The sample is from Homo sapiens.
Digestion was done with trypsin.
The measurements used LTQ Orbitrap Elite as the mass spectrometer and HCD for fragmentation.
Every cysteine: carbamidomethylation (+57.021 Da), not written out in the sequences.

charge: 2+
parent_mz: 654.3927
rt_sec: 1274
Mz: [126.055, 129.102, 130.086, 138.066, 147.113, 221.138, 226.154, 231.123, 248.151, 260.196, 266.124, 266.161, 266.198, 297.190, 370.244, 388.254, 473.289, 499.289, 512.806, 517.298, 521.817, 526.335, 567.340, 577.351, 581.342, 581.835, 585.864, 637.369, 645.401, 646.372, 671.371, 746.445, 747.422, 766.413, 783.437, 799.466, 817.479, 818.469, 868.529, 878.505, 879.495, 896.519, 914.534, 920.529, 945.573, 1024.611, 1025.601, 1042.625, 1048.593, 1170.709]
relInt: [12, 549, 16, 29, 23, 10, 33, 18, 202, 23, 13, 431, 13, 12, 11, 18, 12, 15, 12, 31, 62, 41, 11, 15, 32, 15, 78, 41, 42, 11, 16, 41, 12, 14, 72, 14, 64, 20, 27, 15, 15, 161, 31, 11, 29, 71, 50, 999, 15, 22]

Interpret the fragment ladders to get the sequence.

The precursor at m/z 654.3927, charge 2+, has a neutral mass of 1306.771 Da.

y series | from C-terminus | start H2O + H+ (19.018):
y1 147.113: +128.095 = K
y2 260.196: +113.083 = L/I
y3 388.254: +128.058 = Q
y4 517.298: +129.044 = E
y5 645.401: +128.103 = K
y6 746.445: +101.044 = T
y7 817.479: +71.034 = A
y8 945.573: +128.094 = K
y9 1042.625: +97.052 = P
y10 1170.709: +128.084 = K
Last y -> MH+ (whole peptide): 137.07 = H

Starting from a proton (1.007), the b series reads from the N-terminus:
b2 266.161: +265.154 = tentatively H + K, order unknown
b ion 920.529: +654.368 = a gap (residues unknown)
b ion 1048.593: +128.064 = Q
From the last b ion to the whole peptide (MH+, less water): 241.17 = tentatively K + L/I, order unknown

Answer: the peptide is HKPKATKEQLK, with calculated mass 1306.772 Da. The ladders do not distinguish L from I.

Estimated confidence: very strong
Fragment matches:
y1-H2O: 129.102
y1-NH3: 130.086
y1: 147.113
internal KP: 226.154
b2-H2O: 248.151
y2: 260.196
b2: 266.161
internal PKA: 297.190
y3-H2O: 370.244
y3: 388.254
y8++: 473.289
y4-H2O: 499.289
y9-H2O++: 512.806
y4: 517.298
y9++: 521.817
internal PKATK: 526.335
y10-NH3++: 577.351
b10++: 581.342
y10++: 585.864
y5: 645.401
b6-NH3: 646.372
y6: 746.445
y7-H2O: 799.466
y7: 817.479
b8: 920.529
y8: 945.573
y9-H2O: 1024.611
y9-NH3: 1025.601
y9: 1042.625
b9: 1048.593
y10: 1170.709